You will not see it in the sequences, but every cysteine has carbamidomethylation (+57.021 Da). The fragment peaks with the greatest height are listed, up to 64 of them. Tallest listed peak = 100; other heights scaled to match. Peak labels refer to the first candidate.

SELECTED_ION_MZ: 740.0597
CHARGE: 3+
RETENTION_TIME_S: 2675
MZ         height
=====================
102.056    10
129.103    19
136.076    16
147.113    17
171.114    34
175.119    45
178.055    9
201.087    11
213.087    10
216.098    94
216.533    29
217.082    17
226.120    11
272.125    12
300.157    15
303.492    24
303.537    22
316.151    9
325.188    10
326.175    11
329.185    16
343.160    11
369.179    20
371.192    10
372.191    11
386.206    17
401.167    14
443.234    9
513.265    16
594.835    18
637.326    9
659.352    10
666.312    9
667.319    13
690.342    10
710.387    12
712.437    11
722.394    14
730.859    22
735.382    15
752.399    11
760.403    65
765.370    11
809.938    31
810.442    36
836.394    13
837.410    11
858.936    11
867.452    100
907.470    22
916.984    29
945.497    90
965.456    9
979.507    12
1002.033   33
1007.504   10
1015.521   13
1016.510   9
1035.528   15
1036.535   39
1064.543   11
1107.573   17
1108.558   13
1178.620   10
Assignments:
175.119  y1
594.835  y10^2+
659.352  y11^2+
760.403  y13^2+
809.938  y14^2+
867.452  y15^2+
916.984  y16^2+
945.497  y17^2+
1002.033  y18^2+
216.098  b2
329.185  b3
386.206  b4
858.936  y15-NH3^2+
369.179  b4-NH3
171.114  internal LG
272.125  internal GVD
316.151  internal DVT
371.192  internal GVDV
102.056  immonium E
810.442  y14^2+ isotope
Peptide matches:
1. TNLGVDVTTEPLPHANRLDR | highly likely, 90%
Modified residues: none; Chemical formula: C94H156N30O32; Monoisotopic mass: 2217.1502 Da; Matched intensity: 53%; Cleavages seen: 9 of 19; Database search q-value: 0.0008; Protein match: Peptide ABC transporter substrate-binding protein (KB449_21935, A0ABT6TL90); Position in protein: 433-452; Stretches of unproven order: T1-N2, P11-D19

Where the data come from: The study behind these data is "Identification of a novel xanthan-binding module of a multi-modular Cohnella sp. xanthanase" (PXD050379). The biological source of the sample is Cohnella sp. The sample: strain: 56 VKM B-36720; genome: JAZDQE000000000; material: culture supernatant (secretome); extract: in-gel tryptic digest. Cleaved with trypsin. Fragmentation: HCD; instrument: Q Exactive HF.